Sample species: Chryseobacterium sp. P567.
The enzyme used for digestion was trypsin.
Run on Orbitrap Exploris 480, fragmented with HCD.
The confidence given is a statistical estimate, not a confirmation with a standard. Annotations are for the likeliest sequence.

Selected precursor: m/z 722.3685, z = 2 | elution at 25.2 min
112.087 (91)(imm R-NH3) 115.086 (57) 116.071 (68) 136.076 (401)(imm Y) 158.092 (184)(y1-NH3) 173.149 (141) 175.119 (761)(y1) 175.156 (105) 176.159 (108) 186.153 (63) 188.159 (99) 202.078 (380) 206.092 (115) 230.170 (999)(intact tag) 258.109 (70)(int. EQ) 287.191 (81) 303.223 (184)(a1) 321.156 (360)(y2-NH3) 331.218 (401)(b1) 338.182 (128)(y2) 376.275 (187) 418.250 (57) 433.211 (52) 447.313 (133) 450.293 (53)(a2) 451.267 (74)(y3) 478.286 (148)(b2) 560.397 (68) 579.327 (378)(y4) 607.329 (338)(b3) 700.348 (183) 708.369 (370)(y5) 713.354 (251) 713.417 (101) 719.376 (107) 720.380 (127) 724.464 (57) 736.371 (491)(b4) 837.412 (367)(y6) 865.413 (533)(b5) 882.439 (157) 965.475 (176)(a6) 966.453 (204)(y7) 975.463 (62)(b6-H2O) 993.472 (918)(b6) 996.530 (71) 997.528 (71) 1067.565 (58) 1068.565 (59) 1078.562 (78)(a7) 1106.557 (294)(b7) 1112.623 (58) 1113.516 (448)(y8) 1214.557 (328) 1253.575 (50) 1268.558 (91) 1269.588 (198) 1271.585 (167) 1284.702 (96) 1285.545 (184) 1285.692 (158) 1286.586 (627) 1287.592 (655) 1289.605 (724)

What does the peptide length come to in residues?
Its length is 9 residues.

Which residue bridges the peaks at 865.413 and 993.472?
Observed difference: 128.059. Matching residue: glutamine (Q). Residue mass: 128.059.

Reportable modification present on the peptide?
The answer is yes: a TMT 6/10/11-plex tag on the N-terminus.

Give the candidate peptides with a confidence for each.
  (+229.16)-TFEEEQIYR 99%

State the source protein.
Glucose-6-phosphate 1-dehydrogenase (zwf, A0AAD0YWK5, Chryseobacterium indologenes), residues 174 to 182.

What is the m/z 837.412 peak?
m/z: 837.412 | Ion: y6 | Description: the last 6 residues (EEQIYR), charge 1+

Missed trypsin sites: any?
No, none.